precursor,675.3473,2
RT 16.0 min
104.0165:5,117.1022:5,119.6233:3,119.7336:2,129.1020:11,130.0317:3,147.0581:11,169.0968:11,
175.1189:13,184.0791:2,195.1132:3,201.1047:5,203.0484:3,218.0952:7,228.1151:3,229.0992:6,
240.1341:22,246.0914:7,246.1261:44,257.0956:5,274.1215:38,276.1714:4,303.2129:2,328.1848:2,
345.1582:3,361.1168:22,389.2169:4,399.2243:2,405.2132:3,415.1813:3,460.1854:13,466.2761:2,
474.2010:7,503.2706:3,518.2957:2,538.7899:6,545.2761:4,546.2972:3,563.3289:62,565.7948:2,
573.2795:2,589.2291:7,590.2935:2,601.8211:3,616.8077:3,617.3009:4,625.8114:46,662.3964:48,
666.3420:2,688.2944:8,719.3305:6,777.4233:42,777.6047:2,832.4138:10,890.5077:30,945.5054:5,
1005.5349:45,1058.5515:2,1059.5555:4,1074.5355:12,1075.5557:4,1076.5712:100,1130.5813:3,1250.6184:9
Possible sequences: {"VC(pam)ADLDVPYKR": "probable"}
Matched intensity: 77%
Backbone bonds with an ion: 10 of 10
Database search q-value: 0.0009
Protein match: FAD/NAD(P)-binding oxidoreductase (CPZ25_007855, A0A4P9C7A4)
Taxon: Eubacterium maltosivorans
Order not shown by the fragments: none
Fragment matches:
y1: 175.1189
int C(pam)A-CO: 218.0952
int C(pam)A: 246.0914
a2: 246.1261
b2: 274.1215
y2: 303.2129
int LDV: 328.1848
b3: 345.1582
int C(pam)AD: 361.1168
y6^2+: 389.2169
int ADLD: 415.1813
b4: 460.1854
y3: 466.2761
int C(pam)ADL: 474.2010
y8^2+: 503.2706
y9^2+: 538.7899
y4-NH3: 546.2972
y4: 563.3289
y10-H2O^2+: 616.8077
y10-NH3^2+: 617.3009
y10^2+: 625.8114
y5: 662.3964
precursor-H2O^2+: 666.3420
b6: 688.2944
y6: 777.4233
y7: 890.5077
y8: 1005.5349
y9-H2O: 1058.5515
y9: 1076.5712
y10: 1250.6184

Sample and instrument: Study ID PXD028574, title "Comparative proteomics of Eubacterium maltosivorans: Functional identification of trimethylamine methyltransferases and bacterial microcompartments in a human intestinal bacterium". Sample: Eubacterium maltosivorans. Sample details: material: cells; medium: basal medium with 2.5 g/L peptone and 2.5 g/L yeast extract; time: late exponential phase. Digestion was done with trypsin. Which instrument and fragmentation? Orbitrap Exploris 480 and HCD.